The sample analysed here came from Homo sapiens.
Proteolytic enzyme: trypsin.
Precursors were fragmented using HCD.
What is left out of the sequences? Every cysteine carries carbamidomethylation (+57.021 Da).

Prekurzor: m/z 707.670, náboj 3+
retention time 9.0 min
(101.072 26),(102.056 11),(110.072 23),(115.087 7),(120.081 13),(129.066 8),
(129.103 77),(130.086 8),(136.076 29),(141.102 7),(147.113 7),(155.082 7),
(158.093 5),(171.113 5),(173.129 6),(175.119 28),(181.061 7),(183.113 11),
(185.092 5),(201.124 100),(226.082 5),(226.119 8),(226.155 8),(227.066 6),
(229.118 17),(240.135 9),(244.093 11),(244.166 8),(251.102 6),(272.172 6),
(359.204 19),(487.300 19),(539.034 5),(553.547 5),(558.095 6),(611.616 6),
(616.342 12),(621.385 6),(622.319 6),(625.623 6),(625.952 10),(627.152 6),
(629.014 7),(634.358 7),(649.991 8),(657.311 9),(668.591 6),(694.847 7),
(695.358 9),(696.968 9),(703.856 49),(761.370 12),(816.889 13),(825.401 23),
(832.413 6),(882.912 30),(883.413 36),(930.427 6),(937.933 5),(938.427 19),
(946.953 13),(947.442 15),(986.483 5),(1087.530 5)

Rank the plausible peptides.
DLQDQDYRTGPSEEKPSR (confidence 99%)

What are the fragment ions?
m/z 101.072: imm(Q)
m/z 102.056: imm(E)
m/z 136.076: imm(Y)
m/z 155.082: int GP
m/z 158.093: y1-17
m/z 175.119: y1
m/z 185.092: int PS
m/z 201.124: a2
m/z 226.155: int KP
m/z 229.118: b2
m/z 244.093: int QD
m/z 359.204: y3
m/z 487.300: y4
m/z 616.342: y5
m/z 622.319: y11(2+)
m/z 694.847: y12-18(2+)
m/z 703.856: y12(2+)
m/z 761.370: y13(2+)
m/z 816.889: y14-17(2+)
m/z 825.401: y14(2+)
m/z 832.413: y7
m/z 882.912: y15(2+)
m/z 883.413: y15(2+) 13C
m/z 930.427: b16(2+)
m/z 937.933: y16-18(2+)
m/z 938.427: y16-17(2+)
m/z 986.483: y9
m/z 1087.530: y10

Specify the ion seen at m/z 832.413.
m/z 832.413, ion y7, the last 7 residues (SEEKPSR), charge 1+.

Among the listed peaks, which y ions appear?
y1, y3, y4, y5, y7, y9, y10, y11, y12, y13, y14 and y15.

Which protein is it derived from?
RNA-binding protein 6 (RBM6, P78332), residues 439 to 456.

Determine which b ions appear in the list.
b2 and b16.